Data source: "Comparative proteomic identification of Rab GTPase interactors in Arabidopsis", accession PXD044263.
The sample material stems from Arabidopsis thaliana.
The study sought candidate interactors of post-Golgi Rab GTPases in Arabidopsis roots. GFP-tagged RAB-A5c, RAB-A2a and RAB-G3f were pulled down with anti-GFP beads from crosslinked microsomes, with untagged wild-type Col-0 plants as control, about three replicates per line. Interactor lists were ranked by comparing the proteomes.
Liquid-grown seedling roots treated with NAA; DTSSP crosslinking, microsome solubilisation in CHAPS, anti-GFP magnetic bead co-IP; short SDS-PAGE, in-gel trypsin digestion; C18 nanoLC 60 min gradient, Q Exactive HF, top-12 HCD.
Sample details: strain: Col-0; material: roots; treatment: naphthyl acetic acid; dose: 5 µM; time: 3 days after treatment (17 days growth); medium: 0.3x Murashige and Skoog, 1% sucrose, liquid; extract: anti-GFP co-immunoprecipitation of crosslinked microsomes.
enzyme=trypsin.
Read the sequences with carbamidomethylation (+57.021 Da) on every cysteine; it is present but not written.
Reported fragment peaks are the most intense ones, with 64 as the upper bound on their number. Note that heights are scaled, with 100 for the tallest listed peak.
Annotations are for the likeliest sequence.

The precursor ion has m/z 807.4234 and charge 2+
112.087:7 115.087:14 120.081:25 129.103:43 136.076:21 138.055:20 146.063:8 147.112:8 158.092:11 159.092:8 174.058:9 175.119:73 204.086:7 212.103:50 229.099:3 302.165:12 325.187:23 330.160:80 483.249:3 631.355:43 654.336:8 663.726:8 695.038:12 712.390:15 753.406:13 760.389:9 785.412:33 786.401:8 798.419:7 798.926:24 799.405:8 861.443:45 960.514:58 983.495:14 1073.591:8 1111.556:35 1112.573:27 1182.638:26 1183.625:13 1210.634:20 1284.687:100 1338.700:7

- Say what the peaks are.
  175.119: y1 +R; 631.355: y6; 760.389: y7 +E; 861.443: y8 +T; 960.514: y9 +V; 1073.591: y10 +I; 1284.687: y12 +PN; 174.058: b1 +(ac)-M; 330.160: b2 +R; 654.336: b5 +PNI; 753.406: b6 +V; 983.495: b8 +TE; 1111.556: b10 +AG; 1210.634: b11 +V; 1338.700: b12 +Q; 158.092: y1-NH3; 712.390: y13-NH3++; 483.249: b8-H2O++; 146.063: a1; 302.165: a2; 798.419: precursor-H2O++; 212.103: internal-PN; 325.187: internal-PNI; 112.087: imm(R-NH3)

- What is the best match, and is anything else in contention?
  1) (ac)-MRPNIVTEAGVQTR (very high)

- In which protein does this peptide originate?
  Rhomboid-like protein 15 (RBL15, Q8LB17), residues 1 to 14.

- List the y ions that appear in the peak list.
  y1, y6, y7, y8, y9, y10 and y12.